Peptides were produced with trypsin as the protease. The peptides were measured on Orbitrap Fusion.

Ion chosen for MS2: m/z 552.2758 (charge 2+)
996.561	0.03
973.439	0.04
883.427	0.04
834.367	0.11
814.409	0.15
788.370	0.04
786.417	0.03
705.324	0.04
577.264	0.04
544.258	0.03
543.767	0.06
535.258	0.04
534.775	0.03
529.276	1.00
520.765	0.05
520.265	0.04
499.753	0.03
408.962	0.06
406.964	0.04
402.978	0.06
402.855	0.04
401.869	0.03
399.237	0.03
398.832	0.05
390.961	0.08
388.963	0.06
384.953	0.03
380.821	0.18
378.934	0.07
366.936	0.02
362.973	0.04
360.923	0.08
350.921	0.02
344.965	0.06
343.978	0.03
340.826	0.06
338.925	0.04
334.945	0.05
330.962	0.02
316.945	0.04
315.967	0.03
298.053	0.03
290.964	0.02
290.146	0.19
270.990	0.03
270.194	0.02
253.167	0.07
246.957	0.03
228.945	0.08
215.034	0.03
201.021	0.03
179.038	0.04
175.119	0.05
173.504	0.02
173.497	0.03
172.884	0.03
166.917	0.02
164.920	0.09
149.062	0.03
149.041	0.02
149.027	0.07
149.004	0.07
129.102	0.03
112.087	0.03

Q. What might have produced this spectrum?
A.
#1 LREQGTES[+27.9949]R, probability 90%

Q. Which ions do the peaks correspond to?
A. {"175.119": "y1", "290.146": "y2", "577.264": "y5", "705.324": "y6", "834.367": "y7", "270.194": "b2", "399.237": "b3", "814.409": "b7", "973.439": "y8-NH3", "253.167": "b2-NH3", "786.417": "a7", "543.767": "precursor-NH3++", "112.087": "imm. R-NH3"}

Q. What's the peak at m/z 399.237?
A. The peak at m/z 399.237 is the ion b3, which here means the first 3 residues (LRE), charge 1+.

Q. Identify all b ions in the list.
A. b2, b3 and b7.